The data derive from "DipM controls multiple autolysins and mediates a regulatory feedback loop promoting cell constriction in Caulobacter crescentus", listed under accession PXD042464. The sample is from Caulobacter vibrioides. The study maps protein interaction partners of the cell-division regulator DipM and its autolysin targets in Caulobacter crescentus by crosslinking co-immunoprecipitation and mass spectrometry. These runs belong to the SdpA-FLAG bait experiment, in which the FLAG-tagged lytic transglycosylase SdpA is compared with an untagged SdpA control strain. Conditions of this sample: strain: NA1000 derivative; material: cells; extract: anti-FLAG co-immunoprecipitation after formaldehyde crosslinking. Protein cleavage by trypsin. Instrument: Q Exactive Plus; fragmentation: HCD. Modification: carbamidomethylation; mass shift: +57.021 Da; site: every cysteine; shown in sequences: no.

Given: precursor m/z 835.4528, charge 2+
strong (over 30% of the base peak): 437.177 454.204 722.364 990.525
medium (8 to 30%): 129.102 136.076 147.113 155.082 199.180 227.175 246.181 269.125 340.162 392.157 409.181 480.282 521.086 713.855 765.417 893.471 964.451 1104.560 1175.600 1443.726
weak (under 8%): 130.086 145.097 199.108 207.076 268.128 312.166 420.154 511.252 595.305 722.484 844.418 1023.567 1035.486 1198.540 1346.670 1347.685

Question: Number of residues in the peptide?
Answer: Length: 17 residues.

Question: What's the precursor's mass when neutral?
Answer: 1668.891 Da, calculated as (m/z − 1.00728) × 2.

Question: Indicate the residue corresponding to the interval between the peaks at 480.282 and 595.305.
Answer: Observed difference: 115.023. Matching residue: aspartate (D). Residue mass: 115.027.

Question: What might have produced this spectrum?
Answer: ILPGNANPGAGLDAYVK, 99%

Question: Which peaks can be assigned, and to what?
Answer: y1-H2O (129.102), y1-NH3 (130.086), imm Y (136.076), y1 (147.113), int PG (155.082), a2 (199.180), b2 (227.175), y2 (246.181), int PGN (269.125), int PGNA (340.162), int PGNAN (454.204), y4 (480.282), int PGAGLD (511.252), y5 (595.305), y15-NH3++ (713.855), y15++ (722.364), y7 (765.417), y9 (893.471), y10 (990.525), y11 (1104.560), y12 (1175.600), y14 (1346.670), y14 iso1 (1347.685), y15 (1443.726)

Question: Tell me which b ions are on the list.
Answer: b2.

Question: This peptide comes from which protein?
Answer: Uncharacterized protein (CCNA_00398, A0A0H3C6R0), residues 123 to 139.